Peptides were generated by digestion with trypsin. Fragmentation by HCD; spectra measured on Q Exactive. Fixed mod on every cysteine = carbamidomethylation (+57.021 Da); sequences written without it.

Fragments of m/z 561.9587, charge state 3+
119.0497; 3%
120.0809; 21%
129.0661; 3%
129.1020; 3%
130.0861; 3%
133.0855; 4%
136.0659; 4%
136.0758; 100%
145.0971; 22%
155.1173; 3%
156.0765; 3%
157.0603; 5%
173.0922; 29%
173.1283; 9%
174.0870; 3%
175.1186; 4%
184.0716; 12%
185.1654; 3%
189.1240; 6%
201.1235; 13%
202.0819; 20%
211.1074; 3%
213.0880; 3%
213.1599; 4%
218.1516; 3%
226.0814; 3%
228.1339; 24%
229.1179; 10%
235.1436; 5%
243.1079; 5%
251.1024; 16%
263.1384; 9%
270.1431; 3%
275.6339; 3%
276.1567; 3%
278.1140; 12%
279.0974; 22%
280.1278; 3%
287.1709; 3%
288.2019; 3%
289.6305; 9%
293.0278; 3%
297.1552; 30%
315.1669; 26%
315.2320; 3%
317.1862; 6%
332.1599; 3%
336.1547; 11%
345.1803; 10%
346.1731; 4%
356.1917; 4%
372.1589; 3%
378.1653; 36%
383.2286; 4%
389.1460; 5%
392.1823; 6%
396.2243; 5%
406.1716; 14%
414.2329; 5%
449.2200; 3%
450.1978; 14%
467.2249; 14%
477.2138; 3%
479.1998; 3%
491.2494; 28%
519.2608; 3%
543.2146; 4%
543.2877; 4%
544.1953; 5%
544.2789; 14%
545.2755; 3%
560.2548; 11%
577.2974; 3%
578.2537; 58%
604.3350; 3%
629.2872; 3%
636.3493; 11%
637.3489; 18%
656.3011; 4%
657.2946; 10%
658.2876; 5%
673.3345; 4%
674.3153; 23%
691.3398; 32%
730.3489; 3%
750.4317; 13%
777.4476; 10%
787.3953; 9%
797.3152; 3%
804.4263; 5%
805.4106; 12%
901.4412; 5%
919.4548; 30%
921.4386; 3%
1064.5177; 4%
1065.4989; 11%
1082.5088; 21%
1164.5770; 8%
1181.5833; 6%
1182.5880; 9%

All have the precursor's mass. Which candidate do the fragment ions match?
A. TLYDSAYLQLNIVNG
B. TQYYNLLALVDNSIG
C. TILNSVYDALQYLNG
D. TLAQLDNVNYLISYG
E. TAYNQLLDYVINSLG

It's E: TAYNQLLDYVINSLG.

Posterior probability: 99%
Fragment assignments: immonium Y (136.08); a2 (145.10); b2 (173.09); SL-CO internal (173.13); NS-CO internal (174.09); NS-H2O internal (184.07); VI-CO internal (185.17); y2 (189.12); SL internal (201.12); NS internal (202.08); VI internal (213.16); IN internal (228.13); LD internal (229.12); YV-CO internal (235.14); NQ internal (243.11); DY-CO internal (251.10); YV internal (263.14); y3 (276.16); YN internal (278.11); DY internal (279.10); INS-H2O internal (297.16); INS internal (315.17); b3 (336.15); NQL internal (356.19); DYV internal (378.17); LDY internal (392.18); YNQ internal (406.17); VINS internal (414.23); b4 (450.20); LDYV internal (491.25); b5 (578.25); b6-H2O (673.33); b6-NH3 (674.32); b6 (691.34); b7-NH3 (787.40); b7 (804.43); b8-H2O (901.44); b8 (919.45); b9-H2O (1064.52); b9-NH3 (1065.50); b9 (1082.51); b10 (1181.58)